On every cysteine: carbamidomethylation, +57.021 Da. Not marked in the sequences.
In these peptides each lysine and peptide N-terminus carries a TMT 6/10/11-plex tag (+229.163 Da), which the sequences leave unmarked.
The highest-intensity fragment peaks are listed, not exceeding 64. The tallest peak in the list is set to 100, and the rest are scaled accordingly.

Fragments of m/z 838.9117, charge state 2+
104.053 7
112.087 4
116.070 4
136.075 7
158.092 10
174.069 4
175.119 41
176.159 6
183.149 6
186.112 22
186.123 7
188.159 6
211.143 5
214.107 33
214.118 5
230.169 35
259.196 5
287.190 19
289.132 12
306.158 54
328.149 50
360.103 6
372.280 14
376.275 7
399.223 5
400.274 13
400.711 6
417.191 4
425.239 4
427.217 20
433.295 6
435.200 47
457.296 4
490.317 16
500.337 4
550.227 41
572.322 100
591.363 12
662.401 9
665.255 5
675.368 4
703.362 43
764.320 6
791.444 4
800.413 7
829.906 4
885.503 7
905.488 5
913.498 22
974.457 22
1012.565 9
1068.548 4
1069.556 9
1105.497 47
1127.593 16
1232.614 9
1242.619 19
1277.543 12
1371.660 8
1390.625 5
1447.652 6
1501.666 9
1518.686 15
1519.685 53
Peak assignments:
mz,ion
572.322,b4
306.158,y2
435.200,y3
1105.497,y9
703.362,b5
550.227,y4
175.119,y1
230.169,tag ion
913.498,b7
974.457,y8
287.190,b1
1242.619,b10
1127.593,b9
372.280,a2
400.274,b2
289.132,y2-NH3
1277.543,y11
158.092,y1-NH3
1012.565,b8
1371.660,b11
885.503,a7
104.053,imm. M
800.413,b6
360.103,internal DDE
183.149,internal PI-CO
764.320,y6
259.196,a1
1390.625,y12
211.143,internal PI
665.255,y5
457.296,b3
425.239,internal PIVD
829.906,precursor-H2O++
112.087,imm. R-NH3
675.368,a5
417.191,y3-H2O
Leading candidate: GLGDMPIVDDEMR (near certain)
Modified residues: only the fixed ones
Formula: C67[13C]4H118N17[15N]O24S2
Mass error: -1.4 ppm
Cleavages seen: 12 of 12
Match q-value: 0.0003
Observed mass: 1675.809 Da
Residues the ladder does not order: none

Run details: Sample organism: Nematostella vectensis. Protease: trypsin. Which instrument? Q Exactive.